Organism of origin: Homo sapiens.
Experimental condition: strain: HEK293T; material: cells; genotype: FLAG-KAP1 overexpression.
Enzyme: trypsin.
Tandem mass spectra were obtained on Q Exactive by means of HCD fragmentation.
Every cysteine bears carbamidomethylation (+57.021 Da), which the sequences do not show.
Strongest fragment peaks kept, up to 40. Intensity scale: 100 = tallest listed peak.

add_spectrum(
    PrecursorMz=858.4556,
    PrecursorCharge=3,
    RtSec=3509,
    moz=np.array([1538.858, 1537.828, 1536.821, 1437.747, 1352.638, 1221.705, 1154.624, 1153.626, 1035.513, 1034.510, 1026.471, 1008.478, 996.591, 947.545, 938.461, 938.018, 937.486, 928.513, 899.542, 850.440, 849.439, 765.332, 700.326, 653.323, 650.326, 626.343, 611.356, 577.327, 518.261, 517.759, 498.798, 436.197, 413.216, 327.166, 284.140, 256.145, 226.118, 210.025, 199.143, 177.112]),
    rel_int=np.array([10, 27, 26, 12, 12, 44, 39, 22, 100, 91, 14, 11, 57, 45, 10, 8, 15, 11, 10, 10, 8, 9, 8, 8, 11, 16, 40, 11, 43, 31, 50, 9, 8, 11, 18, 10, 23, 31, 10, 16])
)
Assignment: GAAAAATGQ[Deamidated]PGTAPAGTPGAPPLAGMAIVK
Reliability: low, 50%
Close rivals: -
Measured neutral mass: 2572.345 Da
Annotated peaks:
ion	m/z
PAG internal	226.118
PGTA internal	327.166
b6	413.216
y10^2	498.798
y13^2	611.356
b9	700.326
y9	899.542
y21-18^2	928.513
y10	996.591
b13-18	1008.478
y13	1221.705
b17	1352.638